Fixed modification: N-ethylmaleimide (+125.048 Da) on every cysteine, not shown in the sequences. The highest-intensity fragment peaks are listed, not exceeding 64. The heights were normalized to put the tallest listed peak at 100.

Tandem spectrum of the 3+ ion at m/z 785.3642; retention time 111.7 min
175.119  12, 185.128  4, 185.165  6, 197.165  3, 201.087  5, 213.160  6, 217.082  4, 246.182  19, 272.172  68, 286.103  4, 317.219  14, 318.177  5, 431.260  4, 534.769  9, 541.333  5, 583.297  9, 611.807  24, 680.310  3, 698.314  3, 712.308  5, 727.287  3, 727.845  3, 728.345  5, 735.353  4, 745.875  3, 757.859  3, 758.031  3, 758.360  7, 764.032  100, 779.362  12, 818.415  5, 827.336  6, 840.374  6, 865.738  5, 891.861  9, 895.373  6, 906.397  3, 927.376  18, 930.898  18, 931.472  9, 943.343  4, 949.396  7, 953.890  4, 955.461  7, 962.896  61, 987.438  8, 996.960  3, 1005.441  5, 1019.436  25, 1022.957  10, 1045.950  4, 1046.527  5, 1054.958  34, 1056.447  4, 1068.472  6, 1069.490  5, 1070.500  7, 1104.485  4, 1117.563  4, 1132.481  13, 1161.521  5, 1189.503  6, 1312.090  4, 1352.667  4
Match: YRMEM[Oxidation]LYEGPHDDEAAIAVK
Chance of being right: 50%
Other candidates: YRM[Oxidation]EMLYEGPHDDEAAIAVK (45%)
The fragments leave the site open.
Organism: Drosophila melanogaster
Peak annotations (top candidate):
ion	m/z
y2	246.182
y3	317.219
y9	931.472
y10++	534.769
y11++	583.297
y12++	611.807
y14++	757.859
b5	727.287
b6	840.374
b8	1132.481
b9	1189.503
b11++	712.308
b13++	827.336
b14++	891.861
b15++	927.376
b16++	962.896
b17++	1019.436
b18++	1054.958
b19++	1104.485
b16-H2O++	953.890
b18-H2O++	1045.950
precursor-CH4SO+++	764.032
precursor-H2O+++	779.362
internal AI	185.128
internal EA	201.087

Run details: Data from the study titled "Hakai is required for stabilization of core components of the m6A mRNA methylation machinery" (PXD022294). Sample: Drosophila melanogaster. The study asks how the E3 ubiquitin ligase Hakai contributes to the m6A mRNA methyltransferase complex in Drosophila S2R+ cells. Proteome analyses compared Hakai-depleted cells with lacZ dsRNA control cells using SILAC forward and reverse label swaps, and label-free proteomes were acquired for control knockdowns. Recorded for this sample: strain: S2R+; material: cells; genotype: control knockdown (lacZ dsRNA). Digestion: trypsin. The instrument in this experiment was Q Exactive Plus; ions were fragmented by HCD.